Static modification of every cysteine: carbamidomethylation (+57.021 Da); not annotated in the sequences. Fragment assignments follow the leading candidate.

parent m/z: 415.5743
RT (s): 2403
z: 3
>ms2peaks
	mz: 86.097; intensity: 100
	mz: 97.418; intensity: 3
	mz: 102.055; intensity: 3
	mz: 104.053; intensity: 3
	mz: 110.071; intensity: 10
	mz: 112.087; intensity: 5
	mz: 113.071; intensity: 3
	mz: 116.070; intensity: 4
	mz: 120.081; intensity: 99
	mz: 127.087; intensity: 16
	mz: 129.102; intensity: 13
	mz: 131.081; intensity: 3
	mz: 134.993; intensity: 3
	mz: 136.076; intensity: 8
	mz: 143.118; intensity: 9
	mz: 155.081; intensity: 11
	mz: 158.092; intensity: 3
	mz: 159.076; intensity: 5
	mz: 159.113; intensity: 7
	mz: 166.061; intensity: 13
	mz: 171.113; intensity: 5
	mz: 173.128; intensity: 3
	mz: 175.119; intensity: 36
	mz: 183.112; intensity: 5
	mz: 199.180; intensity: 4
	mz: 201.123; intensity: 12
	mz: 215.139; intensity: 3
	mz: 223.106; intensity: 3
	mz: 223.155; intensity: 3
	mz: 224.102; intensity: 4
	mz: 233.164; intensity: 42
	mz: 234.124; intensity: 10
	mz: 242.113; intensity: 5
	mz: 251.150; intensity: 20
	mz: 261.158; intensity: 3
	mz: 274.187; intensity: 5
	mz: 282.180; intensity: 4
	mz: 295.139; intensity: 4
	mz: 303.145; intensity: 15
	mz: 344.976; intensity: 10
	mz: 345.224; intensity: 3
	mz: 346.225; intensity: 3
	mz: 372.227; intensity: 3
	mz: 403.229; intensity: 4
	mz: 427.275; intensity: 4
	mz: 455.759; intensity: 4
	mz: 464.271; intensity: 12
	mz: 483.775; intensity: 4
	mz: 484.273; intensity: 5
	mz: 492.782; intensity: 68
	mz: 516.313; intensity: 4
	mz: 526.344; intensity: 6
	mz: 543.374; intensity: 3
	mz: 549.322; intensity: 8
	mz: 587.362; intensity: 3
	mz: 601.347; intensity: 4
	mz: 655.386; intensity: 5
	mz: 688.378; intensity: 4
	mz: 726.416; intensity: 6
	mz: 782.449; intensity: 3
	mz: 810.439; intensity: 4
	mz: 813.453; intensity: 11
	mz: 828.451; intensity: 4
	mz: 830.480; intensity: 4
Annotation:
86.097  imm. L/I
102.055  imm. E
112.087  imm. R-NH3
120.081  imm. F
127.087  internal-GP-CO
131.081  internal-SA-CO
143.118  internal-IG-CO
155.081  internal-GP
158.092  y1-NH3
159.076  internal-SA
171.113  internal-IG
175.119  y1
224.102  internal-GPS-H2O
233.164  a2
242.113  internal-GPS
261.158  b2
372.227  y6^2
427.275  y3-NH3
455.759  y8-NH3^2
464.271  y8^2
483.775  y9-H2O^2
484.273  y9-NH3^2
492.782  y9^2
526.344  y4-NH3
543.374  y4
549.322  y10^2
655.386  y5-NH3
726.416  y6-NH3
813.453  y7-NH3
830.480  y7
Suggested sequence: FIGPSAEVIRR (prob. 99%)
Chemical formula: C56H93N17O15; Theoretical neutral mass: 1243.7037 Da; Precursor mass error: -2.1 ppm; Intensity explained: 71%; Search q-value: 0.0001; Precursor neutral mass: 1243.701 Da; Stretches of unproven order: A6-E7, V8-R10

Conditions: The proteins were cleaved with trypsin. Mass spectrometer: Q Exactive. Fragmentation method: HCD.